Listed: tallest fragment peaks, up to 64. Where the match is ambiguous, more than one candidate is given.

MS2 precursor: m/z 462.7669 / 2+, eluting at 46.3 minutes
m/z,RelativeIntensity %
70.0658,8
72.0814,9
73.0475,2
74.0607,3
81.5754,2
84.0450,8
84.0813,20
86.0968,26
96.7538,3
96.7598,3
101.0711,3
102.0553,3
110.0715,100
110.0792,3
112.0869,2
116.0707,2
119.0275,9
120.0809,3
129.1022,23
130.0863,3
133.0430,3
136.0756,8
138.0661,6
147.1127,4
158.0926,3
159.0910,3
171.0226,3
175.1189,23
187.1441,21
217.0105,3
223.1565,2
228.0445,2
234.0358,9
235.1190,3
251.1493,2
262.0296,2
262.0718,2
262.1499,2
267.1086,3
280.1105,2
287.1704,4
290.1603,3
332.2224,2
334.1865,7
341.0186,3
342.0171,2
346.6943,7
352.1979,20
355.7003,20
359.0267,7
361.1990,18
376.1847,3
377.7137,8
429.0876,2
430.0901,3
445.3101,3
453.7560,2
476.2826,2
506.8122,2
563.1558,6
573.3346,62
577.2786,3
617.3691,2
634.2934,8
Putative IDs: {"TLHPSTIR": "90%"}
PTMs: none; Elemental formula: C40H69N13O12; Precursor error: +0.4 ppm; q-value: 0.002; Protein match: Transposase Tc1-like domain-containing protein (TRIADDRAFT_58191, B3S144); Measured neutral mass: 923.519 Da
Fragment assignments:
70.0658	imm P
74.0607	a1+
86.0968	imm L/I
110.0715	imm H
112.0869	imm R-NH3
158.0926	y1-NH3+
175.1189	y1+
187.1441	a2+
223.1565	internal-LH-CO
235.1190	internal-HP
251.1493	internal-LH
287.1704	y5++
334.1865	b3-H2O+
346.6943	y6-H2O++
352.1979	b3+
355.7003	y6++
453.7560	precursor-H2O++
476.2826	y4+
573.3346	y5+

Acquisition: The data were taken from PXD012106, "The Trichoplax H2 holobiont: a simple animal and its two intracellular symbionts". Sample: Trichoplax sp. H2. The proteins underwent trypsin digestion. MS instrument: Q Exactive | fragmentation: HCD.